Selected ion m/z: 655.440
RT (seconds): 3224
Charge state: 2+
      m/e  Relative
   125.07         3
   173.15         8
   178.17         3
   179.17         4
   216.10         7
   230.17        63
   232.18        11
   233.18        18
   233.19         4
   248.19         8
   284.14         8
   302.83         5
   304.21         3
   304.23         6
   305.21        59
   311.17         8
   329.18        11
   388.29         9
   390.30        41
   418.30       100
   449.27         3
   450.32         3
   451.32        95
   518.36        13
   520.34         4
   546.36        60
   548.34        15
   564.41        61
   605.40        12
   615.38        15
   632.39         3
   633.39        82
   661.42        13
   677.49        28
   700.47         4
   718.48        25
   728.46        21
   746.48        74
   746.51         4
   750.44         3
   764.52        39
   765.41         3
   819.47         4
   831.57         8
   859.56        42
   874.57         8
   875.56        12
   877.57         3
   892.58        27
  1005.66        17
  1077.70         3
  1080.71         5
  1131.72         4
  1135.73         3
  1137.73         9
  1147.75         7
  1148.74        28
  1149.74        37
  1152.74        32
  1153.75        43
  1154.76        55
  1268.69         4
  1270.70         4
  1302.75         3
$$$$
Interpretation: [TMTpro]-IAGSIIK[TMTpro]
Match confidence: probable, 95%
Alternatives: -
PTMs: a TMTpro tag on the N-terminus and a TMTpro tag on K7
Calculated mass: 1308.8626 Da
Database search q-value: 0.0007
Protein: Fibrous sheath-interacting protein 2 (Fsip2, A2ARZ3)
Species: Mus musculus
Observed mass: 1308.865 Da
Residues whose order the peaks leave open: A2-G3
Fragment ions: {"y1 +K[TMTpro]": 451.32, "y2 +I": 564.41, "y3 +I": 677.49, "y4 +S": 764.52, "y6 +AG": 892.58, "b1 +[TMTpro]-I": 418.30, "b3 +AG": 546.36, "b4 +S": 633.39, "b5 +I": 746.48, "b6 +I": 859.56, "y4-H2O": 746.51, "y6-H2O": 874.57, "y6-NH3": 875.56, "b4-H2O": 615.38, "b5-H2O": 728.46, "a1": 390.30, "a3": 518.36, "a4": 605.40, "a5": 718.48, "a6": 831.57, "internal-AGS": 216.10, "internal-AGSI": 329.18, "intact tag": 305.21}
Apparently also in the isolation window: [TMTpro]-SGVLPWLRPDSK[TMTpro] (3+, m/z 655.06): b2 449.27, b3 548.34, b4 661.42, y4 750.44, y8 1302.75

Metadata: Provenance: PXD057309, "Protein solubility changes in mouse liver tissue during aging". The biological material was derived from Mus musculus. Recorded for this sample: run type: fraction series; material: liver; fraction: 15. The proteins underwent trypsin digestion. Spectra were acquired by HCD fragmentation; the instrument was Orbitrap Exploris 480.